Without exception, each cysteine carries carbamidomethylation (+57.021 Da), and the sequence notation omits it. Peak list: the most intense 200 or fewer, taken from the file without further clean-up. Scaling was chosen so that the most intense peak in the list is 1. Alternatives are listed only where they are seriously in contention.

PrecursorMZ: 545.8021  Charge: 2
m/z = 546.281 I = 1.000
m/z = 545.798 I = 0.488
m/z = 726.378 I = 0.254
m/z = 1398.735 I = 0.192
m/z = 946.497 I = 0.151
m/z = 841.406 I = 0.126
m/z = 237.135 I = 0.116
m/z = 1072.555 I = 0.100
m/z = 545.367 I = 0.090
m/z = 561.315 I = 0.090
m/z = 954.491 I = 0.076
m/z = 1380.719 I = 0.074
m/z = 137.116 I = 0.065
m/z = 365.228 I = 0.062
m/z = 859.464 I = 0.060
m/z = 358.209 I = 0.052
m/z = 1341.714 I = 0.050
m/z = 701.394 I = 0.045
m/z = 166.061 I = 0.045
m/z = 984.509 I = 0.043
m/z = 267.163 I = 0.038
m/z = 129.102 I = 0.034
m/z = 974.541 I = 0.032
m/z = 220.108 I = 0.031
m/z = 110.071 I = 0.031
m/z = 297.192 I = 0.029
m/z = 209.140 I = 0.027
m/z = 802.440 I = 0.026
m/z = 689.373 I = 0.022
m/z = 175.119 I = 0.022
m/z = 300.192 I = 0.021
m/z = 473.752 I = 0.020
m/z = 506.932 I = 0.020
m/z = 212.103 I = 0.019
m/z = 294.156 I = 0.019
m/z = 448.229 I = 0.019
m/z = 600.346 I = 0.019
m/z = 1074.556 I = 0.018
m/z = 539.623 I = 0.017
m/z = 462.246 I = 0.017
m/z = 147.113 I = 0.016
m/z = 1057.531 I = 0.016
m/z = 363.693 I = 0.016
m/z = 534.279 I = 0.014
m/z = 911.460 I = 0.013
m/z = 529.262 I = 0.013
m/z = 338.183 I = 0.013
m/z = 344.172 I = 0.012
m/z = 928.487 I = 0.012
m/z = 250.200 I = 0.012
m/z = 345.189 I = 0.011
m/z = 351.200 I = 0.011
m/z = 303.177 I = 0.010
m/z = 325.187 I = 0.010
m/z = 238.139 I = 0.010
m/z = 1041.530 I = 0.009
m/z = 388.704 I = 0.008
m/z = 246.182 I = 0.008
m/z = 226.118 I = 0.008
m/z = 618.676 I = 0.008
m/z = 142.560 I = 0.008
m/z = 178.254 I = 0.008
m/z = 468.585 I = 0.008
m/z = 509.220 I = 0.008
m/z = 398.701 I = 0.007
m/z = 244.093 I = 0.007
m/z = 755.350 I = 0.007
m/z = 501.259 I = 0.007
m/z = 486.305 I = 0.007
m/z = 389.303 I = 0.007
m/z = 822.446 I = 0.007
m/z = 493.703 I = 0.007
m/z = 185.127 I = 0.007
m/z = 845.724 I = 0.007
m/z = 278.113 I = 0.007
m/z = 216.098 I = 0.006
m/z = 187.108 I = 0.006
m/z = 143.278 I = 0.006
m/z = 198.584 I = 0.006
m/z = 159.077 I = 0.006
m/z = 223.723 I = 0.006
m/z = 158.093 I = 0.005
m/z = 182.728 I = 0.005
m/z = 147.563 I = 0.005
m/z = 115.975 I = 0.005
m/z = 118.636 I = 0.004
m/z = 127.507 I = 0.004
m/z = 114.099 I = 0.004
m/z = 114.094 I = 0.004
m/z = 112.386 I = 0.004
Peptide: K[Label:13C(6)15N(2)]LDPAQSASR[Label:13C(6)15N(4)]
Posterior probability: 98%
Modifications: a heavy SILAC label on K1 and a heavy SILAC label on R10 | Calculated mass: 1089.5897 Da | Matched intensity: 15% | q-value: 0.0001 | Species: Homo sapiens | Measured neutral mass: 1089.590 Da
Assignments: 726.378 = y7; 841.406 = y8; 954.491 = y9; 365.228 = b3; 267.163 = b5 2+; 363.693 = y7 2+; 250.200 = b2; 325.187 = y3-H2O; 185.127 = y1

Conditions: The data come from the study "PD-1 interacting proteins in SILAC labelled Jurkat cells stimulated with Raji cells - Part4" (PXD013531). The biological material was derived from Homo sapiens. The sample: strain: Jurkat T cells with heavy-labelled Raji B cells; material: PD-1-OST affinity-purified complexes from cell lysate; extract: Strep-Tactin affinity purification. Proteolysis was carried out with trypsin. Instrument = Orbitrap Fusion Lumos. Charge deconvolution was applied to those fragments whose charge was readable.